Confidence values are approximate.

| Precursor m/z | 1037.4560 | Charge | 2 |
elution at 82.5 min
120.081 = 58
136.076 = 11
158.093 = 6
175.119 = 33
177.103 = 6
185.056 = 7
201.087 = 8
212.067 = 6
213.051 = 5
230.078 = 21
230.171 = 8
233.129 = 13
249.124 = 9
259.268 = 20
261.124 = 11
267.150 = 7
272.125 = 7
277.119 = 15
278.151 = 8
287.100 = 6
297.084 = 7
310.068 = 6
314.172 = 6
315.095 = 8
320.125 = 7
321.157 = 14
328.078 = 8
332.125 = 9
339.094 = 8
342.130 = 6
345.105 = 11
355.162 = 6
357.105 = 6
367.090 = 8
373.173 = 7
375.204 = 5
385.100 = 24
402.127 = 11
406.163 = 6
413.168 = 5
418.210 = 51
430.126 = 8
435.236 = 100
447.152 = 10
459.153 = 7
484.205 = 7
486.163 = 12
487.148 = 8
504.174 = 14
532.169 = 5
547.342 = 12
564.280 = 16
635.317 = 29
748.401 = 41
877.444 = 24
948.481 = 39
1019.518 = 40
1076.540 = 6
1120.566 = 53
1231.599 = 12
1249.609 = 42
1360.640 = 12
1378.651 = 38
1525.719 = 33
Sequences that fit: {"DNDGFFEETAAEIAEPYR": "very high, 99%"}
Modifications: none | Calculated monoisotopic mass: 2072.8963 Da | Error: +0.5 ppm | Matched intensity: 80% | Backbone bonds with an ion: 15 of 17 | Protein's organism: Bacillus subtilis
Peak labels:
120.081 = 58 <Imm-F>
136.076 = 11 <Imm-Y>
158.093 = 6 <y1-NH3>
175.119 = 33 <y1>
177.103 = 6 <unknown>
185.056 = 7 <unknown>
201.087 = 8 <internal AE>
212.067 = 6 <b2-H2O>
213.051 = 5 <b2-NH3>
230.078 = 21 <b2>
230.171 = 8 <unknown>
233.129 = 13 <internal PY-CO>
249.124 = 9 <internal FE-CO>
259.268 = 20 <unknown>
261.124 = 11 <internal PY>
267.150 = 7 <unknown>
272.125 = 7 <internal AAE>
277.119 = 15 <internal FE>
278.151 = 8 <unknown>
287.100 = 6 <internal NDG>
297.084 = 7 <unknown>
310.068 = 6 <unknown>
314.172 = 6 <internal AEI>
315.095 = 8 <unknown>
320.125 = 7 <internal DGF>
321.157 = 14 <y2-NH3>
328.078 = 8 <b3-NH3>
332.125 = 9 <unknown>
339.094 = 8 <unknown>
342.130 = 6 <unknown>
345.105 = 11 <b3>
355.162 = 6 <unknown>
357.105 = 6 <unknown>
367.090 = 8 <unknown>
373.173 = 7 <internal ETAA>
375.204 = 5 <unknown>
385.100 = 24 <b4-NH3>
402.127 = 11 <b4>
406.163 = 6 <internal FEE>
413.168 = 5 <unknown>
418.210 = 51 <y3-NH3>
430.126 = 8 <unknown>
435.236 = 100 <y3>
447.152 = 10 <unknown>
459.153 = 7 <unknown>
484.205 = 7 <unknown>
486.163 = 12 <unknown>
487.148 = 8 <unknown>
504.174 = 14 <unknown>
532.169 = 5 <b5-NH3>
547.342 = 12 <unknown>
564.280 = 16 <y4>
635.317 = 29 <y5>
748.401 = 41 <y6>
877.444 = 24 <y7>
948.481 = 39 <y8>
1019.518 = 40 <y9>
1076.540 = 6 <unknown>
1120.566 = 53 <y10>
1231.599 = 12 <y11-H2O>
1249.609 = 42 <y11>
1360.640 = 12 <y12-H2O>
1378.651 = 38 <y12>
1525.719 = 33 <y13>

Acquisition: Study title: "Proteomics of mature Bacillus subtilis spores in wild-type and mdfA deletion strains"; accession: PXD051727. Sample from Bacillus subtilis PY79. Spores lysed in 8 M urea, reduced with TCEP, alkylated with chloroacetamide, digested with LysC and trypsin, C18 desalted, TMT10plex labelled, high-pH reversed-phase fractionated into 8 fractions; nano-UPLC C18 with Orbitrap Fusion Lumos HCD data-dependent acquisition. Experimental condition: strain: PY79; material: mature spores; extract: high pH reversed-phase peptide fraction; fraction: 1. Proteins were subjected to digestion with trypsin.